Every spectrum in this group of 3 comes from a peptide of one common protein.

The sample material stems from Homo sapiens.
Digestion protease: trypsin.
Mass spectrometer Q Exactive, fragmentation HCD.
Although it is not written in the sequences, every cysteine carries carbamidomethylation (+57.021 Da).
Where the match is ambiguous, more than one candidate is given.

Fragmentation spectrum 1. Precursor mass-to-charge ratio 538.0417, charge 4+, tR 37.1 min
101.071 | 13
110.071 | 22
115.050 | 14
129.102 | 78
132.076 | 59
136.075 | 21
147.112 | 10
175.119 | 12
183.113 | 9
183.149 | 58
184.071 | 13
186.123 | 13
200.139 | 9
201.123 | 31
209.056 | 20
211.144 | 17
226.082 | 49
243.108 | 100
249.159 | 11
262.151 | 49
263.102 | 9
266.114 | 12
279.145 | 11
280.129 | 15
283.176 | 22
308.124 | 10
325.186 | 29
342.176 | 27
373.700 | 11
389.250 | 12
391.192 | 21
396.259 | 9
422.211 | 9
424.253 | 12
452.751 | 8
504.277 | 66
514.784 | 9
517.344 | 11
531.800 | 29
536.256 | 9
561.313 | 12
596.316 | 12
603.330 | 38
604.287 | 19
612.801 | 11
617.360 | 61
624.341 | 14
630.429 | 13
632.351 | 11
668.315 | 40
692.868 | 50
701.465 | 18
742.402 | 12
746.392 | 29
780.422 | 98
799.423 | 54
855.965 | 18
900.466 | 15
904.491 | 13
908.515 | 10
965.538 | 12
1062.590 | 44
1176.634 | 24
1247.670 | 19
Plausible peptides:
* NQVPINVHANPGKYIIESR - confident
Annotated peaks:
101.071  Imm-Q
110.071  Imm-H
136.075  Imm-Y
175.119  y1+
183.149  int(PI-CO)
186.123  int(GK)
211.144  int(PI)
226.082  b2-NH3+
243.108  b2+
262.151  y2+
283.176  int(PGK)
325.186  int(QVP)
342.176  b3+
391.192  y3+
422.211  int(NVHA)
424.253  int(VPIN)
452.751  y16++++
504.277  y4+
531.800  y9++
561.313  int(PINVH)
603.330  y16+++
617.360  y5+
624.341  y11++
632.351  int(PINVHA)
692.868  y12++
742.402  y13++
780.422  y6+
799.423  y14++
855.965  y15++
904.491  y16++
908.515  y7+
965.538  y8+
1062.590  y9+
1176.634  y10+
1247.670  y11+

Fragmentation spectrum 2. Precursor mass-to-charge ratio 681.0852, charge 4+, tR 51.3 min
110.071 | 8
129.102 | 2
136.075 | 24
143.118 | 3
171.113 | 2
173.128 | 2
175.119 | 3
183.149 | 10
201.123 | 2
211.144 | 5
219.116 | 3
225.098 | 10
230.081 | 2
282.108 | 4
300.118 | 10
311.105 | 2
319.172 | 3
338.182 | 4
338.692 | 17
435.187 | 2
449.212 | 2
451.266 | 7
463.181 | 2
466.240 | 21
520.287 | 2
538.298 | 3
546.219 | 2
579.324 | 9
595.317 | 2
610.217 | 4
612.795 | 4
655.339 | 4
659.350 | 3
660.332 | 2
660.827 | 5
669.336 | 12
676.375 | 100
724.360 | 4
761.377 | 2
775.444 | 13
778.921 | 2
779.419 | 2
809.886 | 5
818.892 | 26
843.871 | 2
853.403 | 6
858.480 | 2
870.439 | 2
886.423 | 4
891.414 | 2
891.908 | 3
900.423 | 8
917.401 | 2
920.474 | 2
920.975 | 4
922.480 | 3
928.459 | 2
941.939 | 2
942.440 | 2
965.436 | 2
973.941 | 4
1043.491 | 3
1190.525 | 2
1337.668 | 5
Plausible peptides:
* HSLLSGEEKENLPSDYM(ox)VPIFSGR - confident
Annotated peaks:
110.071  Imm-H
136.075  Imm-Y
173.128  int(SL-CO)
175.119  y1+
183.149  int(LP-CO)
201.123  int(SL)
211.144  int(LP)
225.098  b2+
282.108  int(PSD-H2O)
300.118  int(PSD)
311.105  int(YM(ox))
319.172  y3+
338.182  b3+
338.692  y6++
449.212  y4-NH3+
451.266  b4+
463.181  int(PSDY)
466.240  y4+
520.287  b5-H2O+
538.298  b5+
579.324  y5+
595.317  b6+
610.217  int(PSDYM(ox))
612.795  b11++
659.350  y6-NH3+
660.332  b12-H2O++
660.827  b12-NH3++
669.336  b12++
676.375  y6+
724.360  b7+
761.377  b14++
775.444  y7+
809.886  b15-H2O++
818.892  b15++
853.403  b8+
858.480  y8-CH4SO+
891.414  b16-H2O++
891.908  b16-NH3++
900.423  b16++
922.480  y8+
965.436  b17-NH3++
973.941  b17++
1337.668  b12+

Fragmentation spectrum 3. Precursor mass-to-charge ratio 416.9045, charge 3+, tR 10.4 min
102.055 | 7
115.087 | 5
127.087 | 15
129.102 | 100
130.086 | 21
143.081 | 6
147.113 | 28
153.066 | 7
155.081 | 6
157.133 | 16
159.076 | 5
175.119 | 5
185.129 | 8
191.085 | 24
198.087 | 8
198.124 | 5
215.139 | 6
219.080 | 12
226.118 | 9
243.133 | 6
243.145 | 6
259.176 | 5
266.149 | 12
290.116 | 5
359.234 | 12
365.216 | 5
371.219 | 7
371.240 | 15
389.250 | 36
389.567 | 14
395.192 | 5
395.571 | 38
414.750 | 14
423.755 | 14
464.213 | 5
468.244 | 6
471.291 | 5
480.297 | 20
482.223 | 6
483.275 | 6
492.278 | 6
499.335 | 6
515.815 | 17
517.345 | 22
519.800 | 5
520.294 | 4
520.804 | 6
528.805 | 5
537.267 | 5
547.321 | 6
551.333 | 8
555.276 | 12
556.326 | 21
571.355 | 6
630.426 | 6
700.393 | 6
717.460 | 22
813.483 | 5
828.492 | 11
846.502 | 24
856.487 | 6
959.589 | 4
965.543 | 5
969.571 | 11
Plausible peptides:
* M(ox)AALESLKGGKK - confident
Annotated peaks:
102.055  Imm-E
115.087  int(AA-CO)
129.102  y1-H2O+
130.086  y1-NH3+
143.081  int(AA)
147.113  y1+
155.081  b2-CH4SO+
157.133  int(AL-CO)
185.129  int(AL)
191.085  a2+
215.139  int(LE-CO)
219.080  b2+
226.118  b3-CH4SO+
243.133  int(LE)
243.145  int(KGG)
259.176  y5++
290.116  b3+
359.234  y7++
371.240  y4-H2O+
389.250  y4+
395.571  parent-CH4SO+++
414.750  y8-H2O++
423.755  y8++
468.244  b5-CH4SO+
471.291  y9-H2O++
480.297  y9++
515.815  y10++
517.345  y5+
551.333  y11++
555.276  b6-CH4SO+
630.426  y6+
717.460  y7+
828.492  y8-H2O+
846.502  y8+
959.589  y9+

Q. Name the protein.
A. Myomesin-1 (MYOM1, P52179).